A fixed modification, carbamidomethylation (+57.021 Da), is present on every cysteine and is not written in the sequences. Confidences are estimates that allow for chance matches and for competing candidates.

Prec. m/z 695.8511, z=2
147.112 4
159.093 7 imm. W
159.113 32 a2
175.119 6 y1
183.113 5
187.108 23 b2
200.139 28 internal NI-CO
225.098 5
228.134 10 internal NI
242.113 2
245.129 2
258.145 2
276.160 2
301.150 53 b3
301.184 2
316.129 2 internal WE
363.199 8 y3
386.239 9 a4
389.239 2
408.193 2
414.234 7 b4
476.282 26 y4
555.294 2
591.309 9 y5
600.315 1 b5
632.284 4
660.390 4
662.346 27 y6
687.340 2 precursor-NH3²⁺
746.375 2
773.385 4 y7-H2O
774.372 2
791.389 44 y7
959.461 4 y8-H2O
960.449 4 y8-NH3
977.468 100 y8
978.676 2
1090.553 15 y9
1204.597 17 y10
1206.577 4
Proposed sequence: SVNIWEADLSTR
Est. probability: 99%
Mods: none; Matched intensity: 91%; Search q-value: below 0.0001; Protein: Short-chain dehydrogenase (B9G79_03725, A0A1Z3N5I8); Residues: 54-65; Species: Bdellovibrio bacteriovorus; Precursor neutral mass: 1389.688 Da; Residues the ladder does not order: S1-V2, S10-T11

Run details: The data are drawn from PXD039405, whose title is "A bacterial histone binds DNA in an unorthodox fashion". Sample details: organism: Bdellovibrio bacteriovorus; material: cells; extract: whole cell extract; method: Q Exactive, HCD, 120 min gradient. Cleavage enzyme: trypsin. These are HCD spectra.